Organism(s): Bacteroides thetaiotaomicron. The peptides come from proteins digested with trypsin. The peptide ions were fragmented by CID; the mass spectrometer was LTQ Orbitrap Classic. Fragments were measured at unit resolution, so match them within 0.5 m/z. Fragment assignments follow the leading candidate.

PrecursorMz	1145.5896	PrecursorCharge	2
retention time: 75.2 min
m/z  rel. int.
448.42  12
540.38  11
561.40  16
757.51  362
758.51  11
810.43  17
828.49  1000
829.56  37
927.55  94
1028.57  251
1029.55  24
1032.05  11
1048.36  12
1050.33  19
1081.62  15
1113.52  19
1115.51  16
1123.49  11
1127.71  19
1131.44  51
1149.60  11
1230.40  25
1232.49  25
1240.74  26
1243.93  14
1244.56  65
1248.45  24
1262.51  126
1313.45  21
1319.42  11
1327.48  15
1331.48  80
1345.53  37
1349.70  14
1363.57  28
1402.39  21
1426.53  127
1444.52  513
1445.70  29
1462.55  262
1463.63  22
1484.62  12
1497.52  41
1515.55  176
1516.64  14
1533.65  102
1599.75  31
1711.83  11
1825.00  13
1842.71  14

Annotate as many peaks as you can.
757.51  y7
828.49  y8 +A
927.55  y9 +V
1028.57  y10 +T
1240.74  y12 +VI
1599.75  y15 +DDE
1149.60  b10
1262.51  b11 +I
1363.57  b12 +T
1462.55  b13 +V
1533.65  b14 +A
1131.44  b10-H2O
1244.56  b11-H2O
1345.53  b12-H2O
1444.52  b13-H2O
1515.55  b14-H2O
758.51  y7 13C
829.56  y8 13C
1029.55  y10 13C
1445.70  b13-H2O 13C
1463.63  b13 13C
1516.64  b14-H2O 13C

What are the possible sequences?
ITDFTIDDEVITVAPVIDDAK (confidence 99%)

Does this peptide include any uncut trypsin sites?
No site was missed.